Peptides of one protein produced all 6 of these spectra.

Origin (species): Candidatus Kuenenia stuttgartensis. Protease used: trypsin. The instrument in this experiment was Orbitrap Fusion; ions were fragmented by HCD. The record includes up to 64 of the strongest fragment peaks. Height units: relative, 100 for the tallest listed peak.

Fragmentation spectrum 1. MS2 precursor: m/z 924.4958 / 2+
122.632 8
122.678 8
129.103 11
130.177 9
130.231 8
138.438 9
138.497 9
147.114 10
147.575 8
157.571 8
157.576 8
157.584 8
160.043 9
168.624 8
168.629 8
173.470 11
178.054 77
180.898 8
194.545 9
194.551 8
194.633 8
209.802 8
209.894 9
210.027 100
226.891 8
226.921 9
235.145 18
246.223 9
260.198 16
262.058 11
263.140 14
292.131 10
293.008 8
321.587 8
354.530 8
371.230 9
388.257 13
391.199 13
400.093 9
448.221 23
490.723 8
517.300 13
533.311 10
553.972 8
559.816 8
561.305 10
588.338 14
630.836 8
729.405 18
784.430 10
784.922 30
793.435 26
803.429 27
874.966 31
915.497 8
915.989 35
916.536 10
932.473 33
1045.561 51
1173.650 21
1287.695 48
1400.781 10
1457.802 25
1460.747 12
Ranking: {"VYQGINKLESQAEQLK": "99%"}
Ions assigned:
122.632 8 none
122.678 8 none
129.103 11 y1-H2O
130.177 9 none
130.231 8 none
138.438 9 none
138.497 9 none
147.114 10 y1
147.575 8 none
157.571 8 none
157.576 8 none
157.584 8 none
160.043 9 none
168.624 8 none
168.629 8 none
173.470 11 none
178.054 77 none
180.898 8 none
194.545 9 none
194.551 8 none
194.633 8 none
209.802 8 none
209.894 9 none
210.027 100 none
226.891 8 none
226.921 9 none
235.145 18 a2
246.223 9 none
260.198 16 y2
262.058 11 none
263.140 14 b2
292.131 10 internal YQ
293.008 8 none
321.587 8 none
354.530 8 none
371.230 9 y3-NH3
388.257 13 y3
391.199 13 b3
400.093 9 none
448.221 23 b4
490.723 8 none
517.300 13 y4
533.311 10 a5
553.972 8 none
559.816 8 none
561.305 10 b5
588.338 14 y5
630.836 8 b11 2+
729.405 18 y13 2+
784.430 10 y14-H2O 2+
784.922 30 y14-NH3 2+
793.435 26 y14 2+
803.429 27 none
874.966 31 y15 2+
915.497 8 precursor-H2O 2+
915.989 35 precursor-NH3 2+
916.536 10 b8
932.473 33 y8
1045.561 51 none
1173.650 21 y10
1287.695 48 y11
1400.781 10 y12
1457.802 25 y13
1460.747 12 b13

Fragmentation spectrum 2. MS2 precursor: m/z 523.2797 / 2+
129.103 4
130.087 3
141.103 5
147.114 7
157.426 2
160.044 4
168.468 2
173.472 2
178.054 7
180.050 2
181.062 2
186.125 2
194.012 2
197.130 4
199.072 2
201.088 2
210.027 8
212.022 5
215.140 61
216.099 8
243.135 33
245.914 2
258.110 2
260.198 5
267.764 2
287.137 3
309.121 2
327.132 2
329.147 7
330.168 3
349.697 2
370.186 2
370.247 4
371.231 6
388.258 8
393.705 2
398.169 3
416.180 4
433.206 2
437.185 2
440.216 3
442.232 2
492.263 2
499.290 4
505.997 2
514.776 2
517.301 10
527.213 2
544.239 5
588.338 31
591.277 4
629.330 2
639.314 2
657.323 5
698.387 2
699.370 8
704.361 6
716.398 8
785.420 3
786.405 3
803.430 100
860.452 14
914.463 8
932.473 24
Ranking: {"LESQAEQLK": "99%"}
Ions assigned:
129.103 4 y1-H2O
130.087 3 y1-NH3
141.103 5 none
147.114 7 y1
157.426 2 none
160.044 4 none
168.468 2 none
173.472 2 none
178.054 7 none
180.050 2 none
181.062 2 none
186.125 2 none
194.012 2 none
197.130 4 none
199.072 2 none
201.088 2 internal AE
210.027 8 none
212.022 5 none
215.140 61 a2
216.099 8 internal SQ
243.135 33 b2
245.914 2 none
258.110 2 internal EQ
260.198 5 y2
267.764 2 none
287.137 3 internal SQA
309.121 2 none
327.132 2 none
329.147 7 internal QAE
330.168 3 b3
349.697 2 y6-H2O 2+
370.186 2 none
370.247 4 y3-H2O
371.231 6 y3-NH3
388.258 8 y3
393.705 2 y7-NH3 2+
398.169 3 none
416.180 4 internal ESQA
433.206 2 none
437.185 2 none
440.216 3 b4-H2O
442.232 2 internal AEQL
492.263 2 none
499.290 4 y4-H2O
505.997 2 none
514.776 2 none
517.301 10 y4
527.213 2 none
544.239 5 none
588.338 31 y5
591.277 4 none
629.330 2 none
639.314 2 none
657.323 5 none
698.387 2 y6-H2O
699.370 8 y6-NH3
704.361 6 none
716.398 8 y6
785.420 3 y7-H2O
786.405 3 y7-NH3
803.430 100 y7
860.452 14 none
914.463 8 y8-H2O
932.473 24 y8

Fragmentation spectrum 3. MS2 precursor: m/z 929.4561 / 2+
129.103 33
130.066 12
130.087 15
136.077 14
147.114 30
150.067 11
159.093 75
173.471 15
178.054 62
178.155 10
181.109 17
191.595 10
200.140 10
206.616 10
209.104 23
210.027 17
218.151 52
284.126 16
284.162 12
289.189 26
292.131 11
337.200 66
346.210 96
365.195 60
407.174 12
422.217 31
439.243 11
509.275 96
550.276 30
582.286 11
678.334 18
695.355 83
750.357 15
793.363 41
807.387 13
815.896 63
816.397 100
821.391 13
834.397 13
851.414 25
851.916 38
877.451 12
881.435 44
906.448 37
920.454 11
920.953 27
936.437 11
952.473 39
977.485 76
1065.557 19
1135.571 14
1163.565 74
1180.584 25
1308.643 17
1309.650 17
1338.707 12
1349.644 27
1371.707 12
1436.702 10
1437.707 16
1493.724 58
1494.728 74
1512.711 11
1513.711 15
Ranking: {"GVAHGQQDIAWWYGAAK": "99%"}
Ions assigned:
129.103 33 a2
130.066 12 none
130.087 15 y1-NH3
136.077 14 imm Y
147.114 30 y1
150.067 11 none
159.093 75 imm W
173.471 15 none
178.054 62 none
178.155 10 none
181.109 17 internal AH-CO
191.595 10 none
200.140 10 a3
206.616 10 none
209.104 23 internal AH
210.027 17 none
218.151 52 y2
284.126 16 none
284.162 12 none
289.189 26 y3
292.131 11 internal YGA
337.200 66 a4
346.210 96 y4
365.195 60 b4
407.174 12 internal WYG
422.217 31 b5
439.243 11 none
509.275 96 y5
550.276 30 b6
582.286 11 b11 2+
678.334 18 b7
695.355 83 y6
750.357 15 none
793.363 41 b8
807.387 13 y14-NH3 2+
815.896 63 y14 2+
816.397 100 y14 2+ iso1
821.391 13 none
834.397 13 none
851.414 25 y15 2+
851.916 38 y15 2+ iso1
877.451 12 none
881.435 44 y7
906.448 37 b9
920.454 11 precursor-H2O 2+
920.953 27 precursor-NH3 2+
936.437 11 none
952.473 39 y8
977.485 76 b10
1065.557 19 y9
1135.571 14 a11
1163.565 74 b11
1180.584 25 y10
1308.643 17 y11
1309.650 17 y11 iso1
1338.707 12 none
1349.644 27 b12
1371.707 12 none
1436.702 10 y12
1437.707 16 y12 iso1
1493.724 58 y13
1494.728 74 y13 iso1
1512.711 11 b13
1513.711 15 b13 iso1

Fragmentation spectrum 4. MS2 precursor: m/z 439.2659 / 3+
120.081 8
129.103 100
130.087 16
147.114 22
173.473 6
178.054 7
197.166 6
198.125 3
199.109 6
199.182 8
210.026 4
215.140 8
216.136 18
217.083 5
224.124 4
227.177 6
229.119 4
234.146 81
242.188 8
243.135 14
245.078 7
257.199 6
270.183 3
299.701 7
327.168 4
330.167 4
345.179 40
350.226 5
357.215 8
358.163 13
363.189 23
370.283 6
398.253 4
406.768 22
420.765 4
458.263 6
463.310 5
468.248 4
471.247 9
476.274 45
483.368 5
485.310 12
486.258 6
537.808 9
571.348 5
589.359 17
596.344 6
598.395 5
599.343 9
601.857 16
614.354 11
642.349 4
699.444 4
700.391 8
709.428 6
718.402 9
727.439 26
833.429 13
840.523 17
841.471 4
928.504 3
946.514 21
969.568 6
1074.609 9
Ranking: {"LKKLDELLESK": "99%"}
Ions assigned:
120.081 8 none
129.103 100 y1-H2O
130.087 16 y1-NH3
147.114 22 y1
173.473 6 none
178.054 7 none
197.166 6 none
198.125 3 none
199.109 6 none
199.182 8 internal LL-CO
210.026 4 none
215.140 8 internal EL-CO
216.136 18 y2-H2O
217.083 5 internal ES
224.124 4 none
227.177 6 internal LL
229.119 4 internal LD
234.146 81 y2
242.188 8 b2
243.135 14 internal EL
245.078 7 internal DE
257.199 6 internal KK
270.183 3 none
299.701 7 b5 2+
327.168 4 none
330.167 4 internal LES
345.179 40 y3-H2O
350.226 5 none
357.215 8 internal KLD
358.163 13 internal LDE
363.189 23 y3
370.283 6 b3
398.253 4 none
406.768 22 none
420.765 4 b7 2+
458.263 6 y4-H2O
463.310 5 none
468.248 4 none
471.247 9 internal LDEL
476.274 45 y4
483.368 5 b4
485.310 12 internal KKLD
486.258 6 internal KLDE
537.808 9 y9 2+
571.348 5 y5-H2O
589.359 17 y5
596.344 6 none
598.395 5 b5
599.343 9 none
601.857 16 y10 2+
614.354 11 none
642.349 4 none
699.444 4 a6
700.391 8 y6-H2O
709.428 6 b6-H2O
718.402 9 y6
727.439 26 b6
833.429 13 y7
840.523 17 b7
841.471 4 none
928.504 3 y8-H2O
946.514 21 y8
969.568 6 none
1074.609 9 y9

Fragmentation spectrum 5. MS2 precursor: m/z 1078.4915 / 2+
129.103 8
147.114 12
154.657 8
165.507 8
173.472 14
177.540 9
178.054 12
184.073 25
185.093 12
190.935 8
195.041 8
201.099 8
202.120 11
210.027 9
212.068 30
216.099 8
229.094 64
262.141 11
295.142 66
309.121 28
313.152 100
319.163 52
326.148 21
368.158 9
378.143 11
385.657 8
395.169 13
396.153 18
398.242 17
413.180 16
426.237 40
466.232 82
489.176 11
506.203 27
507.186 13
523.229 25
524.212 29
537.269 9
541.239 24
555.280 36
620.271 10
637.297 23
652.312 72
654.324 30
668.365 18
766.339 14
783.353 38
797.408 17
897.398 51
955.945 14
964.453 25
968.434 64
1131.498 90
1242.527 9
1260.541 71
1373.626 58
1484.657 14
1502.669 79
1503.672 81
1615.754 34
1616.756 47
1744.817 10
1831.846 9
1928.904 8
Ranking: {"NNPSQIELEYANMWFGDK": "99%"}
Ions assigned:
129.103 8 y1-H2O
147.114 12 y1
154.657 8 none
165.507 8 none
173.472 14 none
177.540 9 none
178.054 12 none
184.073 25 none
185.093 12 internal PS
190.935 8 none
195.041 8 none
201.099 8 a2
202.120 11 none
210.027 9 none
212.068 30 b2-NH3
216.099 8 internal SQ
229.094 64 b2
262.141 11 y2
295.142 66 internal PSQ-H2O
309.121 28 b3-NH3
313.152 100 internal PSQ
319.163 52 y3
326.148 21 b3
368.158 9 none
378.143 11 none
385.657 8 none
395.169 13 b4-H2O
396.153 18 b4-NH3
398.242 17 none
413.180 16 b4
426.237 40 internal PSQI
466.232 82 y4
489.176 11 none
506.203 27 internal WFGD
507.186 13 none
523.229 25 b5-H2O
524.212 29 b5-NH3
537.269 9 none
541.239 24 b5
555.280 36 internal PSQIE
620.271 10 none
637.297 23 b6-NH3
652.312 72 y5
654.324 30 b6
668.365 18 internal PSQIEL
766.339 14 b7-NH3
783.353 38 none
797.408 17 none
897.398 51 y7
955.945 14 y16-NH3 2+
964.453 25 y16 2+
968.434 64 y8
1131.498 90 y9
1242.527 9 y10-H2O
1260.541 71 y10
1373.626 58 none
1484.657 14 y12-H2O
1502.669 79 y12
1503.672 81 y12 iso1
1615.754 34 y13
1616.756 47 y13 iso1
1744.817 10 none
1831.846 9 none
1928.904 8 none

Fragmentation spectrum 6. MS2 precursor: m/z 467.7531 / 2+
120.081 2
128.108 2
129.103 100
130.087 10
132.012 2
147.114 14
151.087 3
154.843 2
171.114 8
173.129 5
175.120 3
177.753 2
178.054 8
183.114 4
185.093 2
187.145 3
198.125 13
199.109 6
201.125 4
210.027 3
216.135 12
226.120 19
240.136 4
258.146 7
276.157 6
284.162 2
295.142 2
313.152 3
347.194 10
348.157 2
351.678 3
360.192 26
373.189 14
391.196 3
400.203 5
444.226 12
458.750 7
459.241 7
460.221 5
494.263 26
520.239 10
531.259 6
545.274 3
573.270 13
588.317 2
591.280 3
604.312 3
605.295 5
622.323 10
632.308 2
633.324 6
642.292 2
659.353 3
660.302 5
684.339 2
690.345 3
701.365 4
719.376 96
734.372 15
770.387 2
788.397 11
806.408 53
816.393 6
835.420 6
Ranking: {"KSPQFAEK": "99%"}
Ions assigned:
120.081 2 imm F
128.108 2 none
129.103 100 y1-H2O
130.087 10 y1-NH3
132.012 2 none
147.114 14 y1
151.087 3 none
154.843 2 none
171.114 8 none
173.129 5 none
175.120 3 none
177.753 2 none
178.054 8 none
183.114 4 none
185.093 2 internal SP
187.145 3 none
198.125 13 b2-H2O
199.109 6 b2-NH3
201.125 4 none
210.027 3 none
216.135 12 b2
226.120 19 internal PQ
240.136 4 none
258.146 7 y2-H2O
276.157 6 y2
284.162 2 none
295.142 2 internal SPQ-H2O
313.152 3 internal SPQ
347.194 10 y3
348.157 2 internal FAE
351.678 3 y6-NH3 2+
360.192 26 y6 2+
373.189 14 internal PQF
391.196 3 none
400.203 5 none
444.226 12 internal PQFA
458.750 7 precursor-H2O 2+
459.241 7 precursor-NH3 2+
460.221 5 internal SPQF
494.263 26 y4
520.239 10 none
531.259 6 none
545.274 3 none
573.270 13 internal PQFAE
588.317 2 b5
591.280 3 none
604.312 3 y5-H2O
605.295 5 y5-NH3
622.323 10 y5
632.308 2 none
633.324 6 none
642.292 2 none
659.353 3 b6
660.302 5 none
684.339 2 none
690.345 3 none
701.365 4 y6-H2O
719.376 96 y6
734.372 15 none
770.387 2 b7-H2O
788.397 11 b7
806.408 53 y7
816.393 6 none
835.420 6 none

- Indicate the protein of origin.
  Putative hydroxylamine oxidoreductase hao (hao, Q1Q5N7, Kuenenia stuttgartiensis).

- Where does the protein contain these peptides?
  KSPQFAEK (136-143), NNPSQIELEYANMWFGDK (482-499), GVAHGQQDIAWWYGAAK (505-521), VYQGINKLESQAEQLK (522-537), LESQAEQLK (529-537), LKKLDELLESK (539-549).

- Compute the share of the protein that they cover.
  Residues covered: 70; residues in the protein: 584; coverage: 12%.